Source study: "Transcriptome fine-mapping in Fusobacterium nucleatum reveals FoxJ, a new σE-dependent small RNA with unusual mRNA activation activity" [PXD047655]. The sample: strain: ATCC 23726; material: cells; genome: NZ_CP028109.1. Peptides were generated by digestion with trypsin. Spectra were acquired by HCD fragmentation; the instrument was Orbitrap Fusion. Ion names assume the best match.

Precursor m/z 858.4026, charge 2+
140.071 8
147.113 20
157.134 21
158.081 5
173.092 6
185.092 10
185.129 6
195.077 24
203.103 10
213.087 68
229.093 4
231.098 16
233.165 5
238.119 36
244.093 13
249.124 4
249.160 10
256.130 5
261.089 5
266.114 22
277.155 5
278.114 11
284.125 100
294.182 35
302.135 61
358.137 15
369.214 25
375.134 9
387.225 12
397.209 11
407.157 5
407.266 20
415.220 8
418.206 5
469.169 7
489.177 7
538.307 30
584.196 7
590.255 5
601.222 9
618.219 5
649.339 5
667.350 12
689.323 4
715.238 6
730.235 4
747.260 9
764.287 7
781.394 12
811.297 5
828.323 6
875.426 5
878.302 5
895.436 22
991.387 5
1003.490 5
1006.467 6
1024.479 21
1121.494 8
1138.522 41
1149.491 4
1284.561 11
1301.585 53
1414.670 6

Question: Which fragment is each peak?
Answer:
b3-H2O: 284.125
b2-H2O: 213.087
b3: 302.135
y10: 1301.585
y9: 1138.522
y2: 294.182
y4: 538.307
y7: 895.436
y8: 1024.479
internal AI-CO: 157.134
y3: 407.266
y1: 147.113
b2: 231.098
internal NEN: 358.137
internal NE: 244.093
a4: 387.225
y5: 667.350
y6: 781.394
b4-H2O: 397.209
internal YN: 278.114
y10-NH3: 1284.561
a2: 203.103
internal NEM: 375.134
y9-NH3: 1121.494
b4: 415.220
internal NNEM: 489.177
y11: 1414.670
internal TA: 173.092
y8-H2O: 1006.467
internal AI: 185.129
internal YNE: 407.157
y2-NH3: 277.155
y5-H2O: 649.339
internal EM: 261.089
internal NN: 229.093

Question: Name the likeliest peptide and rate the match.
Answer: ETAIYNENNEMLFK, probability 99%